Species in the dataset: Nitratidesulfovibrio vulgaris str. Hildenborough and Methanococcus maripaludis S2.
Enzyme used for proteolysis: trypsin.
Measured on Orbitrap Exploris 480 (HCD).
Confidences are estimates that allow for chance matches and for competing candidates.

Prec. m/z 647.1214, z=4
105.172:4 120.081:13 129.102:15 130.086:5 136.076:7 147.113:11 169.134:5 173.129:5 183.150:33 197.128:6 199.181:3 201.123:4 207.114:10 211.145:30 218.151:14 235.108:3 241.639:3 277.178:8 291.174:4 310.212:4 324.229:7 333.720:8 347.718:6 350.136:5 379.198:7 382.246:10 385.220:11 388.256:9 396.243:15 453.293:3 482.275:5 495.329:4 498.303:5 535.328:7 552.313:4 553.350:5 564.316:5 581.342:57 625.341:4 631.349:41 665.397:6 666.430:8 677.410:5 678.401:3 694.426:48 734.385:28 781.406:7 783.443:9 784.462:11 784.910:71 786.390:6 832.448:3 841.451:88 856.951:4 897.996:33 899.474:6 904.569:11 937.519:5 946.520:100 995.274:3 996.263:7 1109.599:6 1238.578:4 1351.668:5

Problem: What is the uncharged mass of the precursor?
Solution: Neutral mass = 4 × (m/z − 1.00728) = 2584.456 Da.

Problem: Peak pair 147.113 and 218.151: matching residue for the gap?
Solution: Gap 71.038: alanine (A), residue mass 71.037.

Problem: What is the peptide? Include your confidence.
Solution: GKQAPVIPLITGQRVEDTFFGLAK
Certainty: secure

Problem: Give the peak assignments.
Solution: 120.081 -> imm. F; 129.102 -> y1-H2O; 130.086 -> y1-NH3; 147.113 -> y1; 169.134 -> PV-CO internal; 183.150 -> IP-CO internal; 197.128 -> PV internal; 201.123 -> y2-NH3; 211.145 -> IP internal; 218.151 -> y2; 241.639 -> b5^2+; 291.174 -> b6^2+; 310.212 -> PVI internal; 324.229 -> IPL internal; 347.718 -> b7^2+; 385.220 -> b4; 388.256 -> y4; 396.243 -> b8^2+; 482.275 -> b5; 535.328 -> y5; 553.350 -> a6; 564.316 -> b6-NH3; 581.342 -> b6; 631.349 -> y17^3+; 666.430 -> a7; 694.426 -> b7; 734.385 -> y13^2+; 783.443 -> y7; 784.910 -> y14^2+; 832.448 -> y15-H2O^2+; 841.451 -> y15^2+; 897.996 -> y16^2+; 904.569 -> b9; 937.519 -> y17-H2O^2+; 946.520 -> y17^2+

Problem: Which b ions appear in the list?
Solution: b4, b5, b6, b7, b8 and b9.

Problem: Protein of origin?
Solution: A-type ATP synthase subunit A (atpA, Q6LYE7, Methanococcus maripaludis), residues 201 to 224.

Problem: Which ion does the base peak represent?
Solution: It is y17^2+ at m/z 946.520: the last 17 residues (PLITGQRVEDTFFGLAK), charge 2+.